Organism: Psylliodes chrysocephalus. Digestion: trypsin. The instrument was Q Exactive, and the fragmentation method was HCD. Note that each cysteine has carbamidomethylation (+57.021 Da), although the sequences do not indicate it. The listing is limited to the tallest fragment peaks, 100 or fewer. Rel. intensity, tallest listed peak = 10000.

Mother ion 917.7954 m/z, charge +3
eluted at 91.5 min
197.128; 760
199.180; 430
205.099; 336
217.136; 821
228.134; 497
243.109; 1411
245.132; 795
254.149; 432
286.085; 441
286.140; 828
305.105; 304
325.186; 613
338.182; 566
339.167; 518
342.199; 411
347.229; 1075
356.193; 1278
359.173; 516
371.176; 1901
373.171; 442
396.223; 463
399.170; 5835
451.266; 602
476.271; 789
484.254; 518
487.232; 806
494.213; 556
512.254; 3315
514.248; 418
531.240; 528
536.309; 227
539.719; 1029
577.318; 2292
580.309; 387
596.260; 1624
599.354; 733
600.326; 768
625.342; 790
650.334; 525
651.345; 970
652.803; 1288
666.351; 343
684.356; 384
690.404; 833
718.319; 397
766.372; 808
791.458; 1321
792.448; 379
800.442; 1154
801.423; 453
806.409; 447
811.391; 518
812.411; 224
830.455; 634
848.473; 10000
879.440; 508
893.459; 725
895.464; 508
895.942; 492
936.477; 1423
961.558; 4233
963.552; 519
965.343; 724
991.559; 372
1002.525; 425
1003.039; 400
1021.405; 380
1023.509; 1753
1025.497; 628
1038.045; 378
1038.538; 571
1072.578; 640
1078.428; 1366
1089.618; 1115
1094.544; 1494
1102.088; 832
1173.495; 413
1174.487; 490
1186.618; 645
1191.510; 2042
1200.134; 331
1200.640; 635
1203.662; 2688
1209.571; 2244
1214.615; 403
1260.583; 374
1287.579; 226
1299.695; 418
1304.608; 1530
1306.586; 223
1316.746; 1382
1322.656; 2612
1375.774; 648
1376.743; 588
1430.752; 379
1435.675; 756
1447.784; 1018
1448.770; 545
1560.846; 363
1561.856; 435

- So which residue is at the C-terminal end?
  K (lysine).

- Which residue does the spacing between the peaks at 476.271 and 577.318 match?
  The step is 101.047; threonine (T) has residue mass 101.048 and matches it.

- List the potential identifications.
  AVDSSACNCLLLMLNQIGTITESIK
P(correct): 0.99
Other contenders: none in contention

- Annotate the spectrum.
  217.136 is internal-LM-28 | 228.134 is internal-LN | 243.109 is internal-NQ | 245.132 is internal-LM | 286.140 is b3 | 347.229 is y3 | 356.193 is internal-LNQ | 359.173 is internal-MLN | 373.171 is b4 | 396.223 is y7^2 | 476.271 is y4 | 487.232 is internal-MLNQ | 531.240 is b6 | 536.309 is y10-18^2 | 577.318 is y5 | 690.404 is y6 | 791.458 is y7 | 830.455 is y8-18 | 848.473 is y8 | 961.558 is y9 | 965.343 is b9 | 1072.578 is y10-17 | 1078.428 is b10 | 1089.618 is y10 | 1173.495 is b11-18 | 1174.487 is b11-17 | 1186.618 is y11-17 | 1191.510 is b11 | 1203.662 is y11 | 1287.579 is b12-17 | 1304.608 is b12 | 1316.746 is y12 | 1430.752 is y13-17 | 1447.784 is y13 | 1560.846 is y14 | 1561.856 is y14+i

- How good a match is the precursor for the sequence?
  Error in ppm: -0.3 (calculated m/z 917.7957).

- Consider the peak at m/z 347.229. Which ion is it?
  m/z 347.229 is labelled y3, which refers to the last 3 residues (SIK), charge 1+.

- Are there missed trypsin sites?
  The peptide contains none.